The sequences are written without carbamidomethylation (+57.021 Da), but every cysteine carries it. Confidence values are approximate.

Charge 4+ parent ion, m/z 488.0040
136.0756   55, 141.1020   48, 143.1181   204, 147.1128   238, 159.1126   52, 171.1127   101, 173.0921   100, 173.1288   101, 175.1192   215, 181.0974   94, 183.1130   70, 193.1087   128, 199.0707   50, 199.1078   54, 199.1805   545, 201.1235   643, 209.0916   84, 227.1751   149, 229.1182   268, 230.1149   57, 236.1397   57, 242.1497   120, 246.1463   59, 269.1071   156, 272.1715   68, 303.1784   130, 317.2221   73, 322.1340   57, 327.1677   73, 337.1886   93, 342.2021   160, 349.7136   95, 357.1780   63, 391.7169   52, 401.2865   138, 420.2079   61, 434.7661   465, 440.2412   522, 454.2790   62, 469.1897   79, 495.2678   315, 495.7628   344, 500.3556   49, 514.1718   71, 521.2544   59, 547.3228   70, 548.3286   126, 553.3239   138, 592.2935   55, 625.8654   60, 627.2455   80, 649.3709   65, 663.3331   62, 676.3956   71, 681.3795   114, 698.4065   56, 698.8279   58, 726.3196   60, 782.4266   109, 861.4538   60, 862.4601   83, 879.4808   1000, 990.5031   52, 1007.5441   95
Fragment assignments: 147.11: y(1), 317.22: y(3), 159.11: y(3)^2, 454.28: y(4), 625.87: y(11)^2, 676.40: y(12)^2, 269.11: b(2), 469.19: b(4), 698.83: b(12)^2, 322.13: b(3)-H2O
Top candidate: HMAEETVDRVVEVHGLK - fairly confident, 90%
PTMs: none
Elemental formula: C83H137N25O27S
Monoisotopic mass: 1947.9836 Da
Bonds covered: 8 of 16
Source protein: Probable glycerol-3-phosphate dehydrogenase, mitochondrial (gpdh-3, P90795)
Residues: 443-459
Taxon: Caenorhabditis elegans
Measured neutral mass: 1947.987 Da
Another precursor seems to contribute: ILDIQPTQIHQR/3 at m/z 487.94, with 175.12: y(1), 227.18: b(2), 303.18: y(2), 342.20: b(3), 553.32: y(4), 681.38: y(5), 782.43: y(6), 879.48: y(7), 1007.54: y(8)

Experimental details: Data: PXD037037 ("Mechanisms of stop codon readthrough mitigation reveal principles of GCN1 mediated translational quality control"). Organisms in this study: Caenorhabditis elegans and Homo sapiens. The protein sample was treated with trypsin for digestion. Spectra were recorded on Q Exactive HF using HCD fragmentation.